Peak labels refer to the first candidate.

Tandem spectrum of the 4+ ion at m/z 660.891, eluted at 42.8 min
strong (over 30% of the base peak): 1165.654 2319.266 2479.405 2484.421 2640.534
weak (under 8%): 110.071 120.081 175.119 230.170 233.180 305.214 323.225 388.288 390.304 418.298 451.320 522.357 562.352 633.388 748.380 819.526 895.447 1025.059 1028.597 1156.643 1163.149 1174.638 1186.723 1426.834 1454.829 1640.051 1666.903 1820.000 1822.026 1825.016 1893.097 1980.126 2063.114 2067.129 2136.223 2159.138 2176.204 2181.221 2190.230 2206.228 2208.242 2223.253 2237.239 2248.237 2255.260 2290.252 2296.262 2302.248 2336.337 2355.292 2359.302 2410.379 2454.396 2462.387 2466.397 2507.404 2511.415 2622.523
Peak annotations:
* 2640.53 = p
* 2223.25 = y15
* 1454.83 = b8
* 1186.72 = y8
* 305.21 = intact tag
* 451.32 = y1
* 819.53 = y5
* 418.30 = b1
* 1980.13 = y12
* 1822.03 = b11
* 562.35 = b3
* 2136.22 = y14
* 522.36 = y2
* 1426.83 = a8
* 2190.23 = b15
* 1893.10 = y11
* 2206.23 = y15-NH3
* 390.30 = a1
Hits:
#1 (tmtpro)-ISGVSNC(cam)K(tmtpro)PNRPSLAK(tmtpro) - 0.90
Theoretical neutral mass: 2639.5363 Da
Share of listed intensity explained: 33%
Bond coverage: 9 of 15
Protein: E3 ubiquitin-protein ligase HERC2 (Herc2, A0A0G2JUC9)
Protein's organism: Rattus norvegicus

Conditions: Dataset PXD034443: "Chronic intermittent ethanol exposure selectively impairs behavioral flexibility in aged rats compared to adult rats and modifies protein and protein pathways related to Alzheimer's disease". This sample is of Rattus norvegicus origin. Sample conditions: material: hippocampus; time: young adult (8 weeks old at start); tmt mix: ethanol gavage and water gavage rats; fraction: 21. Digestion of the proteins employed trypsin. Data acquired on Q Exactive HF.